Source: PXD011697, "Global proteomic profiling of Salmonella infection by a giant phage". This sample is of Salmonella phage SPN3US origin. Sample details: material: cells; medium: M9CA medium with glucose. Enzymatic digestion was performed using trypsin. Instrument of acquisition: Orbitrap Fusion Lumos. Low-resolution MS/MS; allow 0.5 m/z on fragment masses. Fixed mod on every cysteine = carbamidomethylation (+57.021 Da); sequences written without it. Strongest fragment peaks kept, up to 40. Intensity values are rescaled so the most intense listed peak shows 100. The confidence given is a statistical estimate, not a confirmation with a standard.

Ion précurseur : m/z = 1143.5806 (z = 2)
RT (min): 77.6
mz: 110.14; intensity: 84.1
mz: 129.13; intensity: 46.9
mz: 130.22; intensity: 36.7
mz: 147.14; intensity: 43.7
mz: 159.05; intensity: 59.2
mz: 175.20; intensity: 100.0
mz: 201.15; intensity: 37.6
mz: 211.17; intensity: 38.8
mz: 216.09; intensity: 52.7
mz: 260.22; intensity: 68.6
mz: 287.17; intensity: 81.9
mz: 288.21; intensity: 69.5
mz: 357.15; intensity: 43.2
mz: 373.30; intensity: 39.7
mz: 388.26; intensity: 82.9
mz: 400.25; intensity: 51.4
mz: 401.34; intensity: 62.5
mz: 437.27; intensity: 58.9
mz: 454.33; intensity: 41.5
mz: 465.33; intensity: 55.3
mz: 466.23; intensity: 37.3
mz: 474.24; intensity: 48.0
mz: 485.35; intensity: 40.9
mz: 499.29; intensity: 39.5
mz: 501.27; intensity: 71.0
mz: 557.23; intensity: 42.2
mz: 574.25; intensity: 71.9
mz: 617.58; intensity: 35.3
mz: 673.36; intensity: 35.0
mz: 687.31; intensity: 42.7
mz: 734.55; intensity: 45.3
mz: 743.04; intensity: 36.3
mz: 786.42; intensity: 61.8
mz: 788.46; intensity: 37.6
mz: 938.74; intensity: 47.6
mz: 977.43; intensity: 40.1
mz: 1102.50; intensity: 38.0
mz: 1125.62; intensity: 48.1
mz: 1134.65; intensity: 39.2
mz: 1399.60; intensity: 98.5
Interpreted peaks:
y1 +R 175.20
y4 +GLE 474.24
y6 +WQ 788.46
y9 +SVQ 1102.50
y12 +PAE 1399.60
b5 574.25
b6 +I 687.31
b7 +V 786.42
b3-H2O 357.15
b5-NH3 557.23
a2 260.22
precursor-H2O(2+) 1134.65
Match: WTSQAIVTPAESVQWQGLER 90%
Modified residues: none | Formula: C102H156N28O32 | Calculated monoisotopic mass: 2285.1440 Da | Bond coverage: 8 of 19 | Order not shown by the fragments: W1-A5, P9-E11, S12-Q14, W15-Q16, G17-E19